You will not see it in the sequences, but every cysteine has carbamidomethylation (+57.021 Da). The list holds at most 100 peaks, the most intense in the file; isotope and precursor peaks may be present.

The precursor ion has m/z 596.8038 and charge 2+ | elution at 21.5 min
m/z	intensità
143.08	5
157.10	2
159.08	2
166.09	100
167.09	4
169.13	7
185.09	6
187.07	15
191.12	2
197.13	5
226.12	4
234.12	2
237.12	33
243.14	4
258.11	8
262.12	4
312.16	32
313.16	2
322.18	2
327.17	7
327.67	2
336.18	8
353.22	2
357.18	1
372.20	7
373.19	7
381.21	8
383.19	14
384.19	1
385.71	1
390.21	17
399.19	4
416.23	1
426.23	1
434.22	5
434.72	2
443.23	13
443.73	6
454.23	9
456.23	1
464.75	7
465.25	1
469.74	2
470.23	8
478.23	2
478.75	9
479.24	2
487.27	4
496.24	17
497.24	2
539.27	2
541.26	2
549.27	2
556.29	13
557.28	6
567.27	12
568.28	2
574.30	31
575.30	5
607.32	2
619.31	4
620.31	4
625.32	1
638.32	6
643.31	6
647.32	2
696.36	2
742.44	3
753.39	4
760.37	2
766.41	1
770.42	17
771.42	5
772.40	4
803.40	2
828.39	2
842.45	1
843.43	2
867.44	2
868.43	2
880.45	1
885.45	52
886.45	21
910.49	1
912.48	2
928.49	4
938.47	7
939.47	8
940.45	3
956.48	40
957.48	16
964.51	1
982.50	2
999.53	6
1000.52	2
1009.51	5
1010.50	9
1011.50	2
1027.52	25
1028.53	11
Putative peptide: KNFPSPVDAAF, confident, 99%
Calculated mass: 1191.5924 Da
Bonds covered: 9 of 10
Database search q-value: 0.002
Order not fixed by the main ion series: K1-N2
Identified fragments:
AA internal: 143.08
PS-CO internal: 157.10
DA-CO internal: 159.08
y1: 166.09
y1 iso1: 167.09
PV-CO internal: 169.13
PS internal: 185.09
DA internal: 187.07
PV internal: 197.13
b2-NH3: 226.12
NF-CO internal: 234.12
y2: 237.12
b2: 243.14
DAA internal: 258.11
NF internal: 262.12
PVD internal: 312.16
PVD internal iso1: 313.16
b6-H2O^2+: 327.17
b6-H2O^2+ iso1: 327.67
b6^2+: 336.18
b3-H2O: 372.20
b3-NH3: 373.19
PSPV internal: 381.21
PVDA internal: 383.19
PVDA internal iso1: 384.19
b7^2+: 385.71
b3: 390.21
SPVD internal: 399.19
b8-H2O^2+: 434.22
b8-NH3^2+: 434.72
b8^2+: 443.23
b8^2+ iso1: 443.73
PVDAA internal: 454.23
b9-H2O^2+: 469.74
b9-NH3^2+: 470.23
b9^2+: 478.75
b9^2+ iso1: 479.24
b4: 487.27
PSPVD internal: 496.24
PSPVD internal iso1: 497.24
b5-H2O: 556.29
PSPVDA internal: 567.27
PSPVDA internal iso1: 568.28
b5: 574.30
b5 iso1: 575.30
y6: 619.31
b7-NH3: 753.39
b7: 770.42
b7 iso1: 771.42
y8: 803.40
b8-H2O: 867.44
b8-NH3: 868.43
b8: 885.45
b8 iso1: 886.45
b9-H2O: 938.47
b9: 956.48
b9 iso1: 957.48
a10: 999.53
b10-H2O: 1009.51
b10-NH3: 1010.50
b10-NH3 iso1: 1011.50
b10: 1027.52
b10 iso1: 1028.53

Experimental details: Proteolysis: chymotrypsin. Spectra from Q Exactive, fragmentation method HCD.